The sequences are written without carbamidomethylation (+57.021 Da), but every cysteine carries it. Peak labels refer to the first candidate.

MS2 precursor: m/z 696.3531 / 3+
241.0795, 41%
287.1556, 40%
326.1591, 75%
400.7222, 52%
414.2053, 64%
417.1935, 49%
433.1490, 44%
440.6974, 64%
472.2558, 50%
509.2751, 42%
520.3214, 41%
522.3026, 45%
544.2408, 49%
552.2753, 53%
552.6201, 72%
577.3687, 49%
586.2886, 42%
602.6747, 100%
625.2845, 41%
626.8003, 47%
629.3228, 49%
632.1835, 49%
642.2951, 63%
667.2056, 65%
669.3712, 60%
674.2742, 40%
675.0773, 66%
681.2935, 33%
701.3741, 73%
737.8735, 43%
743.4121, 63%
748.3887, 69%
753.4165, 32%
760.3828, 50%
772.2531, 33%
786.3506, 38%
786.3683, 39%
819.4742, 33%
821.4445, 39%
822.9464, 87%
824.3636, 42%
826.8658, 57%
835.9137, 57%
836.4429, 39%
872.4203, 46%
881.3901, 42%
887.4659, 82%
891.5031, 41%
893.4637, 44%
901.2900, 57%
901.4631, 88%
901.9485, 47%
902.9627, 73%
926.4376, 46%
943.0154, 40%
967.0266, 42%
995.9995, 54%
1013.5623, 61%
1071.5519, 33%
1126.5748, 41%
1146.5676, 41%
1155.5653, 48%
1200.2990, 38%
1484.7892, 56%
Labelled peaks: {"y5": 701.3741, "y6^2": 400.7222, "y7": 887.4659, "y10^2": 629.3228, "y12": 1484.7892, "y14^2": 901.4631, "b3": 417.1935, "b8": 1071.5519, "y9-18": 1126.5748}
Rank 1: VWMWNLIQESVLEHFR [secure]
Mods: none | Intensity explained: 16% | Bonds covered: 8 of 15 | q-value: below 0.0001 | Protein: Methylmalonic aciduria type A protein, mitochondrial (MMAA, Q8IVH4) | Order not fixed by the main ion series: V1-W2, N5-L6, I7-Q8, L12-R16

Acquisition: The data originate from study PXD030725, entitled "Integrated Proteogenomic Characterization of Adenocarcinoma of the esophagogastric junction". Taxonomy: Homo sapiens. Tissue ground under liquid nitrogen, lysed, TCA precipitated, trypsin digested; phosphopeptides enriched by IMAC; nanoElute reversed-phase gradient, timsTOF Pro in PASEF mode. Sample conditions: material: esophagogastric junction tissue. The enzyme used for digestion was trypsin.